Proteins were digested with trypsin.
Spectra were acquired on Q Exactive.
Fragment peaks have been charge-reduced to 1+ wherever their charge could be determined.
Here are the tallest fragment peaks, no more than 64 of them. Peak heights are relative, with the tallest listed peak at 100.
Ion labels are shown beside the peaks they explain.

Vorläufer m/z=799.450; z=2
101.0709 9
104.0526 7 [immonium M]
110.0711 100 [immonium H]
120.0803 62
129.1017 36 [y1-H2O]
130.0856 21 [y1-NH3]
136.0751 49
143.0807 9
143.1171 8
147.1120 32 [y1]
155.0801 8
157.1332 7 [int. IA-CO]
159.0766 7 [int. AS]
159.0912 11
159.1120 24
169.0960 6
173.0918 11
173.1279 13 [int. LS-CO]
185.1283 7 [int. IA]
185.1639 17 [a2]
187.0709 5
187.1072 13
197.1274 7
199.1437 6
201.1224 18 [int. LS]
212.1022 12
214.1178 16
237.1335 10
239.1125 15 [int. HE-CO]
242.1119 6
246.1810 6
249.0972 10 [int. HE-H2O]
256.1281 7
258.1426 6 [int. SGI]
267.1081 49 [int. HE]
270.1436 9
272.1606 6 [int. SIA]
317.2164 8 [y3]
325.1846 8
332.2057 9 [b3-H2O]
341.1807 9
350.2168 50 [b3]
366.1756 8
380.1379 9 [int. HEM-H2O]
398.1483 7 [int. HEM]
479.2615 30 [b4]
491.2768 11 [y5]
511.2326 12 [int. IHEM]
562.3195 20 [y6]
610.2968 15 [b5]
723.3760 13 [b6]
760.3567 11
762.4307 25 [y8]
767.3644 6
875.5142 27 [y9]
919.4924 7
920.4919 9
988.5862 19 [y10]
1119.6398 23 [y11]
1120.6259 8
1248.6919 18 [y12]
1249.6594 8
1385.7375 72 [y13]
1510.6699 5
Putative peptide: VIHEMLLSIASSGIK 0.99
Modifications: none | Molecular formula: C71H124N18O21S | Theoretical neutral mass: 1596.8909 Da | Intensity explained: 66% | Bonds covered: 10 of 14 | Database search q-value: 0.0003 | Protein match: Glutamate decarboxylase (DASC09_044590, A0AAV5QQV8) | Order not shown by the fragments: V1-I2, S8-I9, G13-I14